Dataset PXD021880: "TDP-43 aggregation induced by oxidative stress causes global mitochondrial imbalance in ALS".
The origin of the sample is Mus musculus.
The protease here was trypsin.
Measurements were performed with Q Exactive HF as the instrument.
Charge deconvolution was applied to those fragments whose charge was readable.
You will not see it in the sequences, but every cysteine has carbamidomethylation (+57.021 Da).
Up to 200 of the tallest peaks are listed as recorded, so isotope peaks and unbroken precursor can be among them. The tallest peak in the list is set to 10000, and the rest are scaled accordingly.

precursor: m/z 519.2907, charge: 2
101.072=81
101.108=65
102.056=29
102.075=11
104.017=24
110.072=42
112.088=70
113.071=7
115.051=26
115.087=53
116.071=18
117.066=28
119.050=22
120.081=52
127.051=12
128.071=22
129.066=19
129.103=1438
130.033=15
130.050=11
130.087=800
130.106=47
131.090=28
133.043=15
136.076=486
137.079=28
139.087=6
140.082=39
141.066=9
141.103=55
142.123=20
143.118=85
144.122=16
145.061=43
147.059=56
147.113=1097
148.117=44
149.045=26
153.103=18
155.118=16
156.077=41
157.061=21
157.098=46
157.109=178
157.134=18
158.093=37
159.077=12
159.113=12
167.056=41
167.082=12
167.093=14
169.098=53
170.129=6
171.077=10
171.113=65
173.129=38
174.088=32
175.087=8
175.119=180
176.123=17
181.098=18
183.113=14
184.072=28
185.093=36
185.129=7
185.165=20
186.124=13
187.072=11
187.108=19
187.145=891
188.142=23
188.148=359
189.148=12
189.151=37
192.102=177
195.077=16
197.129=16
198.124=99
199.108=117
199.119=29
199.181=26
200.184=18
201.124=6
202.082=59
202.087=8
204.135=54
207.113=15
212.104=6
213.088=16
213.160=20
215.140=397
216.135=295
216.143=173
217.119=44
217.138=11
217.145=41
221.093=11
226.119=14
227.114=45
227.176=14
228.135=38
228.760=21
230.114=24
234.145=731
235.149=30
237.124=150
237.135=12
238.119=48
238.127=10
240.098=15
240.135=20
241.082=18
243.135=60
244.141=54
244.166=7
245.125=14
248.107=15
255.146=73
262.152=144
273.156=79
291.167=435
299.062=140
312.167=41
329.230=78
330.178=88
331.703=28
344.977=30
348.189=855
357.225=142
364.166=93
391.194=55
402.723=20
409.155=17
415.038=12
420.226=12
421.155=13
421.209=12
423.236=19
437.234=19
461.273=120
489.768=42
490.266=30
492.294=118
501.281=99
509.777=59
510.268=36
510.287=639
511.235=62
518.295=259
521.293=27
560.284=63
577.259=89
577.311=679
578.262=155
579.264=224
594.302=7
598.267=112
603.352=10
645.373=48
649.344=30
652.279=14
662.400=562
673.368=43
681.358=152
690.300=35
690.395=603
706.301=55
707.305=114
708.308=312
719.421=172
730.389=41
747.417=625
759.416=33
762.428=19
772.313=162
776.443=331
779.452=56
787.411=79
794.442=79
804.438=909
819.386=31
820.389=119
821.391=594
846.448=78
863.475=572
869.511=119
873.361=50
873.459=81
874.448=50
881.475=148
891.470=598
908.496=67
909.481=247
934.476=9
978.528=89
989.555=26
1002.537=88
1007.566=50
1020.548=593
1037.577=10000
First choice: RSLYGLGGSK, 99%
Modified residues: none; Elemental formula: C45H76N14O14; Precursor error: +0.3 ppm; Share of listed intensity explained: 70%; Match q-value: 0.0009; Termini: one end was not made by the enzyme
Annotated peaks:
p+ 1037.577
y1-H2O+ 129.103
y1+ 147.113
b8+ 804.438
y4+ 348.189
y1-NH3+ 130.087
y2+ 234.145
b5+ 577.311
p-H2O++ 510.287
b7+ 747.417
b6+ 690.395
b9+ 891.470
a9+ 863.475
a6+ 662.400
Y immonium 136.076
y3+ 291.167
a8+ 776.443
y2-H2O+ 216.135
a7+ 719.421
y7+ 681.358
y9+ 881.475
b3+ 357.225
y5+ 461.273
y4-H2O+ 330.178
b9-H2O+ 873.459
b8-NH3+ 787.411
y8+ 794.442
y3-H2O+ 273.156
a3+ 329.230
R-NH3 immonium 112.088
K immonium 101.108
b5-NH3+ 560.284
GGS internal 202.082
b9-NH3+ 874.448
b2-NH3+ 227.114
y1+ M+1 148.117
y2-NH3+ 217.119
b6-NH3+ 673.368
b7-NH3+ 730.389
GLG internal 228.135
y2+ M+1 235.149
GGS-H2O internal 184.072
y1-NH3+ M+1 131.090
Y immonium M+1 137.079
b8++ 402.723
b9-H2O++ 437.234
SLYG internal 421.209
y2-H2O+ M+1 217.138